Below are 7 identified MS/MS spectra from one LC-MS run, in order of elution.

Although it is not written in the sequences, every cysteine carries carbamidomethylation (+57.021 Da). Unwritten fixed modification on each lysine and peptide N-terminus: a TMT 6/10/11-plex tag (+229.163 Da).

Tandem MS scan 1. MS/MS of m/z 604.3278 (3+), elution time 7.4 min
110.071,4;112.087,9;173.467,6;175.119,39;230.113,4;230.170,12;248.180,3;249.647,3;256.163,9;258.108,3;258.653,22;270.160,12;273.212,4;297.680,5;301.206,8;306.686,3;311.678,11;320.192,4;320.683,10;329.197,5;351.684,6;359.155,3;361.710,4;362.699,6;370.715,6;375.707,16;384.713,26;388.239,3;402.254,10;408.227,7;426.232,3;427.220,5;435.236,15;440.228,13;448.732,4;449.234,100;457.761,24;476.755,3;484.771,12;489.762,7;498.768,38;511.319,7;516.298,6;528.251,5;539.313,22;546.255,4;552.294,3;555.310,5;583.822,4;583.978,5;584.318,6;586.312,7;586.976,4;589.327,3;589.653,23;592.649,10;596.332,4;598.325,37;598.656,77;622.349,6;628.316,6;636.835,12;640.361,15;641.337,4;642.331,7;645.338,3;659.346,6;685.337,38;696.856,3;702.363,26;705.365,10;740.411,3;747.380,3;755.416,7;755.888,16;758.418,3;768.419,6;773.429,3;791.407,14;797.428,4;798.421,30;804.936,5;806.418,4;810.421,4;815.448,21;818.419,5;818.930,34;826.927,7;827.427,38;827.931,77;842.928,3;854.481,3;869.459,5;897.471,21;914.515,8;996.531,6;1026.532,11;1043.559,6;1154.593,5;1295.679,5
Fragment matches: imm(H) at 110.071; imm(R-NH3) at 112.087; y1+ at 175.119; internal-TQ at 230.113; intact tag at 230.170; internal-QE at 258.108; y4++ at 258.653; b3++ at 270.160; a1+ at 273.212; b1+ at 301.206; b4-H2O++ at 311.678; b4++ at 320.683; y6++ at 351.684; internal-TQE at 359.155; b5-H2O++ at 375.707; b5++ at 384.713; y3+ at 388.239; b2+ at 402.254; y7++ at 408.227; b6-H2O++ at 440.228; b6++ at 449.234; y8++ at 457.761; b7-H2O++ at 489.762; b7++ at 498.768; a3+ at 511.319; y4+ at 516.298; b3+ at 539.313; b8++ at 555.310; b9++ at 583.822; y10++ at 586.312; prec-H2O+++ at 598.325; prec-NH3+++ at 598.656; b4-H2O+ at 622.349; y5-NH3+ at 628.316; y11++ at 636.835; b4+ at 640.361; y5+ at 645.338; y6-NH3+ at 685.337; y12-NH3++ at 696.856; y6+ at 702.363; y12++ at 705.365; y13-NH3++ at 747.380; y13++ at 755.888; b5+ at 768.419; y7-H2O+ at 797.428; y7-NH3+ at 798.421; b13-NH3++ at 810.421; y7+ at 815.448; b13++ at 818.930; y8+ at 914.515; b7+ at 996.531; y9-NH3+ at 1026.532; y9+ at 1043.559; y10-NH3+ at 1154.593; b10+ at 1295.679
Proposed peptide: ATHTQEVLGEQGRR
Confidence: confident
Precursor mass error: -1.8 ppm | Cleavages seen: 12 of 13 | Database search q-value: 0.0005 | Protein: 40S ribosomal protein S3 (CTHT_0026360, G0S6I7)

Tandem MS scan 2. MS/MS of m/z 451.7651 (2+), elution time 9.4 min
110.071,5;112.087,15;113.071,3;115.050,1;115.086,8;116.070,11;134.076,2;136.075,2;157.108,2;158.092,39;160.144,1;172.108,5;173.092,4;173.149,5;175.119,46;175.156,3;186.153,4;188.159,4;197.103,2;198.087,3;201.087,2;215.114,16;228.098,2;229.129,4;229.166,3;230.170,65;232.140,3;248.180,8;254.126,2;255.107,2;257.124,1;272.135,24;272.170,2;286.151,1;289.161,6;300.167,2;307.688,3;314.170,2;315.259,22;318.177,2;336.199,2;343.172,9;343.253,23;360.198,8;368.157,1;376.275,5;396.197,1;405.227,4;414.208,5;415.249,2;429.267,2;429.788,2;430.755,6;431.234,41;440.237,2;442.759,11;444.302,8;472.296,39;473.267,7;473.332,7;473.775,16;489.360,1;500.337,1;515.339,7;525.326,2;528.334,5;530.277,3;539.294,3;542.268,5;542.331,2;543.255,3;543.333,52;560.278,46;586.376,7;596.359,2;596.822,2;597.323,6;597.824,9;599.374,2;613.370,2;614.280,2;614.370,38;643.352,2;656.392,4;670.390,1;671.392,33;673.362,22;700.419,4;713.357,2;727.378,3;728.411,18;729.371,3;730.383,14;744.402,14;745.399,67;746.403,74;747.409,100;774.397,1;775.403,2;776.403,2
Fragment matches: imm(R-NH3) at 112.087; internal-GG at 115.050; y1-H2O+ at 157.108; y1-NH3+ at 158.092; internal-EA-CO at 173.092; y1+ at 175.119; internal-EA at 201.087; y2-NH3+ at 215.114; intact tag at 230.170; y2+ at 232.140; internal-AAGG at 257.124; y3-NH3+ at 272.135; y3+ at 289.161; a1+ at 315.259; y4-NH3+ at 343.172; b1+ at 343.253; y4+ at 360.198; y5-NH3+ at 414.208; y5+ at 431.234; prec-H2O++ at 442.759; a2+ at 444.302; b2+ at 472.296; a3+ at 515.339; b3-H2O+ at 525.326; y6-H2O+ at 542.268; y6-NH3+ at 543.255; b3+ at 543.333; y6+ at 560.278; a4+ at 586.376; b4-H2O+ at 596.359; b4+ at 614.370; b5+ at 671.392; a6+ at 700.419; b6+ at 728.411
Proposed peptide: IEAAGGR
Confidence: confident
Precursor mass error: -3.1 ppm | Cleavages seen: 6 of 6 | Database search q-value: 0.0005 | Protein: Ribosomal protein L18-like protein (CTHT_0045230, G0S9B5)

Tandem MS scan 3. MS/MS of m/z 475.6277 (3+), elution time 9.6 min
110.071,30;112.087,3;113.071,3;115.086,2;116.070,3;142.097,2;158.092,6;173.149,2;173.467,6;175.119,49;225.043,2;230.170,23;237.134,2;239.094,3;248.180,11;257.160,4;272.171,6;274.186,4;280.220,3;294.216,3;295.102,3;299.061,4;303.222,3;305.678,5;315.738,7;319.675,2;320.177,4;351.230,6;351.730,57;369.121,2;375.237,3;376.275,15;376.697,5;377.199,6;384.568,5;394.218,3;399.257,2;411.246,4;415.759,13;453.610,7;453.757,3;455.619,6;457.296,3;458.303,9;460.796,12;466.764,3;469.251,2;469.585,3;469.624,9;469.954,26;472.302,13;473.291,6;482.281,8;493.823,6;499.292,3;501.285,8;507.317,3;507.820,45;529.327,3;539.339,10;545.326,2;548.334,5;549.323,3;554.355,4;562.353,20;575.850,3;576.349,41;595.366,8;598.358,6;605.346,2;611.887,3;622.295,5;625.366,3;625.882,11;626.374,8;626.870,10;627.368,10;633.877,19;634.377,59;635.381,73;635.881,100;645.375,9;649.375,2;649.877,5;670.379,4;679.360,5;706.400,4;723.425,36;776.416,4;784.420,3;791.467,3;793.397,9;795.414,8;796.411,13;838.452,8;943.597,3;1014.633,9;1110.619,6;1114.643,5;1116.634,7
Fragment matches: imm(H) at 110.071; imm(R-NH3) at 112.087; y1-NH3+ at 158.092; y1+ at 175.119; intact tag at 230.170; y2-NH3+ at 257.160; y2+ at 274.186; b1++ at 294.216; b2++ at 351.730; y3-NH3+ at 394.218; y3+ at 411.246; b3++ at 415.759; prec-H2O+++ at 469.624; prec-NH3+++ at 469.954; b4++ at 472.302; y4+ at 482.281; b5++ at 507.820; b6++ at 576.349; y5+ at 595.366; b7++ at 625.882; y6-NH3+ at 706.400; y6+ at 723.425; y7+ at 838.452; b4+ at 943.597; b5+ at 1014.633
Proposed peptide: KDQLAHVR
Confidence: confident
Precursor mass error: -3.7 ppm | Cleavages seen: 7 of 7 | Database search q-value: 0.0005 | Protein: non-specific serine/threonine protein kinase (CTHT_0034970, G0S6N1)

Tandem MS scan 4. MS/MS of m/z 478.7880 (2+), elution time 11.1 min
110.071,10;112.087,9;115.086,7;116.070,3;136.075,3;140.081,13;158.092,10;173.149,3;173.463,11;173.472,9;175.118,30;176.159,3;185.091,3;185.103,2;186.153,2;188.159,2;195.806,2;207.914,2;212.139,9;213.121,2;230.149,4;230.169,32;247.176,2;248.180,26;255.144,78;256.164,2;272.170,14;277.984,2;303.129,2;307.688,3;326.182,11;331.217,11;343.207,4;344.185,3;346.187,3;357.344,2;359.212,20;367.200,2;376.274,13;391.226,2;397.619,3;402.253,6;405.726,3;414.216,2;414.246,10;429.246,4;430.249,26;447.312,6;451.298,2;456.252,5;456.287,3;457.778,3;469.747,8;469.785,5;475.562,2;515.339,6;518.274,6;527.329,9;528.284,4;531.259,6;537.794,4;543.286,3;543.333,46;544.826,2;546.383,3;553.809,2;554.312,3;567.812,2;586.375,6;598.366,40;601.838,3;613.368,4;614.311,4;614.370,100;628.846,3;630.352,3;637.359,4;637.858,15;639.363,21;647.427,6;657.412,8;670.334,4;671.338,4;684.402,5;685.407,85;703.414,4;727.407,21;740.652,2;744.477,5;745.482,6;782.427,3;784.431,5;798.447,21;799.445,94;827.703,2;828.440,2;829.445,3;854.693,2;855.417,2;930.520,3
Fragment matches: imm(R-NH3) at 112.087; y1-NH3+ at 158.092; y1+ at 175.118; intact tag at 230.169; y2-NH3+ at 255.144; internal-ALA at 256.164; y2+ at 272.170; y3-NH3+ at 326.182; a1+ at 331.217; y3+ at 343.207; b1+ at 359.212; a2+ at 402.253; y4+ at 414.246; b2+ at 430.249; prec-H2O++ at 469.785; a3+ at 515.339; y5+ at 527.329; b3+ at 543.333; a4+ at 586.375; y6+ at 598.366; b4+ at 614.370; a5+ at 657.412; b5+ at 685.407
Proposed peptide: EALAAPR
Confidence: confident
Precursor mass error: -4.1 ppm | Cleavages seen: 6 of 6 | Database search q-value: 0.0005 | Protein: homoisocitrate dehydrogenase (CTHT_0055150, G0SBX6)

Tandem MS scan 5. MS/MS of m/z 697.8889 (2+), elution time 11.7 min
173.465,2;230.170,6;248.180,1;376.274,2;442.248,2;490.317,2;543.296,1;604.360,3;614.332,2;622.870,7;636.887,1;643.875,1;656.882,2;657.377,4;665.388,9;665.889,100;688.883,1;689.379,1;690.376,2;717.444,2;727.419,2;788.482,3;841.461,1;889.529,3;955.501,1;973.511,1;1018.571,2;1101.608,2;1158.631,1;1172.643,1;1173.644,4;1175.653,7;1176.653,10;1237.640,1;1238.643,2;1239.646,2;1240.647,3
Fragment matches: intact tag at 230.170; y1+ at 376.274; b2-CH4SO+ at 442.248; y2+ at 490.317; b3-CH4SO+ at 543.296; y3+ at 604.360; b4-CH4SO+ at 614.332; prec-CH4SO++ at 665.889; prec-H2O++ at 688.883; prec-NH3++ at 689.379; y4+ at 717.444; b5-CH4SO+ at 727.419; y5+ at 788.482; b6-CH4SO+ at 841.461; y6+ at 889.529; b7-CH4SO+ at 955.501; y7+ at 1018.571
Proposed peptide: M[Oxidation]ETALNNK
Confidence: probable
Precursor mass error: -0.6 ppm | Cleavages seen: 7 of 7 | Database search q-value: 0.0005 | Protein: HPt domain-containing protein (CTHT_0013690, G0S1I2)

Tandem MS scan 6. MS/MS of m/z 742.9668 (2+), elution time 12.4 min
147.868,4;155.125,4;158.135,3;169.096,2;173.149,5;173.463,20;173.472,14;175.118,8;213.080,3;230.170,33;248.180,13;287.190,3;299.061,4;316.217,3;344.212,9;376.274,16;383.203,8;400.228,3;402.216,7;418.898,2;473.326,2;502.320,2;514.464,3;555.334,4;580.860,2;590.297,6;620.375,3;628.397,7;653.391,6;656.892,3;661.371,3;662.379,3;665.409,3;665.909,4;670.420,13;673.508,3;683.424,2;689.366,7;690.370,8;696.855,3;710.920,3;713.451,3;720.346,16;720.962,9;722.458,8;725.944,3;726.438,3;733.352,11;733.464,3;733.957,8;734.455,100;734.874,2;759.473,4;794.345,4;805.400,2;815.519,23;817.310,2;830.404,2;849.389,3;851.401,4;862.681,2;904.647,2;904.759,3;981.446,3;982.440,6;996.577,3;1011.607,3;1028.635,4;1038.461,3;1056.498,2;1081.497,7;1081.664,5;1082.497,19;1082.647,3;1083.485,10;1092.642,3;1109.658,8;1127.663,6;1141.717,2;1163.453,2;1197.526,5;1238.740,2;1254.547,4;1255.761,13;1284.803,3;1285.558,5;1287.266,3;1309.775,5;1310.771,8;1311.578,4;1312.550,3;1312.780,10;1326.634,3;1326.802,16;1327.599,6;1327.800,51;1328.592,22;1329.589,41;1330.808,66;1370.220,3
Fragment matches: intact tag at 230.170; a1+ at 316.217; b1+ at 344.212; y1+ at 376.274; b8++ at 555.334; b4-NH3+ at 653.391; b4+ at 670.420; prec-H2O++ at 733.957; prec-NH3++ at 734.455; y5+ at 815.519; b7+ at 996.577; y7-NH3+ at 1011.607; y7+ at 1028.635; a8+ at 1081.664; b8-NH3+ at 1092.642; b8+ at 1109.658; y8+ at 1141.717
Proposed peptide: NLGRPTQIK
Confidence: probable
Precursor mass error: -3.4 ppm | Cleavages seen: 5 of 8 | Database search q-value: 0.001 | Protein: L-type lectin-like domain-containing protein (CTHT_0024750, G0S5M0)

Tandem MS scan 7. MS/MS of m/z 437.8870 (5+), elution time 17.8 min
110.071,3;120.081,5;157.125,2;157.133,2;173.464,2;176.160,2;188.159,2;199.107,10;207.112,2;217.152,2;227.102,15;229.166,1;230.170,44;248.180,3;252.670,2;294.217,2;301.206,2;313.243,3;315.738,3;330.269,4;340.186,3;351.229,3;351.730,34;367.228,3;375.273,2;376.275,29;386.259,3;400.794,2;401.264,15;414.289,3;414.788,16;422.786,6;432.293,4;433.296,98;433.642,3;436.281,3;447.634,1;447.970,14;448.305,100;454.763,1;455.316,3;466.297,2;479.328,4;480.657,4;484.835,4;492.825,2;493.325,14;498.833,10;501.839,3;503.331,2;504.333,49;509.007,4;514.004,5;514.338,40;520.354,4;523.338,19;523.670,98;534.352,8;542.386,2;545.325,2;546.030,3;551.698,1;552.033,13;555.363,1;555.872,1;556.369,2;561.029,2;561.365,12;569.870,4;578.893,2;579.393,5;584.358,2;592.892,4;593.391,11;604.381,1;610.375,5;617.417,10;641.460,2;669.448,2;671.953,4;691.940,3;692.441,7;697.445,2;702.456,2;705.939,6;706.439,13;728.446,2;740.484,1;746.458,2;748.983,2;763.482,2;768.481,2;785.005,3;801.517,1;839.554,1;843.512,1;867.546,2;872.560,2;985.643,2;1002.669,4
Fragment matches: internal-PE-CO at 199.107; y2++ at 217.152; internal-PE at 227.102; intact tag at 230.170; y3++ at 252.670; b1++ at 294.217; internal-PEL at 340.186; b2++ at 351.730; y1+ at 376.275; b3++ at 401.264; y2+ at 433.296; b6+++ at 448.305; internal-KP at 455.316; b7+++ at 480.657; b5++ at 493.325; y3+ at 504.333; b8+++ at 523.670; internal-ALK at 542.386; b9+++ at 561.365; internal-KPE at 584.358; y4+ at 617.417; b6++ at 671.953; internal-LKPE at 697.445; b2+ at 702.456; y5-H2O+ at 728.446; y5+ at 746.458; b8++ at 785.005; b3+ at 801.517; y6+ at 843.512; b4+ at 872.560; b5+ at 985.643
Proposed peptide: KDVALKPELAGK
Confidence: confident
Precursor mass error: -1.4 ppm | Cleavages seen: 11 of 11 | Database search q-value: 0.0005 | Protein: AB hydrolase-1 domain-containing protein (CTHT_0024670, G0S5L4)

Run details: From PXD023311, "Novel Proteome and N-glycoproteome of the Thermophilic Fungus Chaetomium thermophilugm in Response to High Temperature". The sample derives from Thermochaetoides thermophila. The protein sample was treated with trypsin for digestion. MS2 spectra: HCD, acquired on Q Exactive Plus.